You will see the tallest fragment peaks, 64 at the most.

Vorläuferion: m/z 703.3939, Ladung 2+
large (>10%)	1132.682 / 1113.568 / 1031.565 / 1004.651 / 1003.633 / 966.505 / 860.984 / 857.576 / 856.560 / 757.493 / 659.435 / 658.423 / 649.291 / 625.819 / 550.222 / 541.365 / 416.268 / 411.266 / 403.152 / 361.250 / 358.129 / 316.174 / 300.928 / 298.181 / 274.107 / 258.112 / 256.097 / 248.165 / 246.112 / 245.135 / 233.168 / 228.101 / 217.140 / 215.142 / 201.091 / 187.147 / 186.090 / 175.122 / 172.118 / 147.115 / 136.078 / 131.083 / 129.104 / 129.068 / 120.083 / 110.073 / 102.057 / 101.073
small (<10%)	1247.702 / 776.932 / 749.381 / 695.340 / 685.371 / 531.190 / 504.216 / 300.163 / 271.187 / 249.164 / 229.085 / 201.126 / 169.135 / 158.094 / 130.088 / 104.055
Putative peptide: [Carbamidomethyl]-TDEFVVPTVITK (probable)
PTMs: carbamidomethylation on the N-terminus
Chemical formula: C64H104N14O21
Precursor error: +16.5 ppm
Share of listed intensity explained: 56%
Bonds covered: 9 of 11
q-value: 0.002
Measured neutral mass: 1404.773 Da
Fragment ions:
| m/z | ion |
|---|---|
| 147.115 | y1 |
| 248.165 | y2 |
| 361.250 | y3 |
| 658.423 | y6 |
| 757.493 | y7 |
| 856.560 | y8 |
| 1003.633 | y9 |
| 1132.682 | y10 |
| 1247.702 | y11 |
| 274.107 | b2 |
| 403.152 | b3 |
| 550.222 | b4 |
| 649.291 | b5 |
| 129.104 | y1-H2O |
| 130.088 | y1-NH3 |
| 256.097 | b2-H2O |
| 131.083 | a1 |
| 246.112 | a2 |
| 187.147 | internal-IT-CO |
| 201.126 | internal-TV |
| 215.142 | internal-IT |
| 298.181 | internal-VPT |
| 411.266 | internal-PTVI |
| 102.057 | imm(E) |
| 120.083 | imm(F) |

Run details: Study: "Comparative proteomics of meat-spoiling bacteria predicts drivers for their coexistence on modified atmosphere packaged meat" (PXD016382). The sample: material: bacterial cells; medium: meat simulation medium; time: exponential growth phase. Enzyme: trypsin. How were the spectra acquired? On Q Exactive HF-X, using HCD.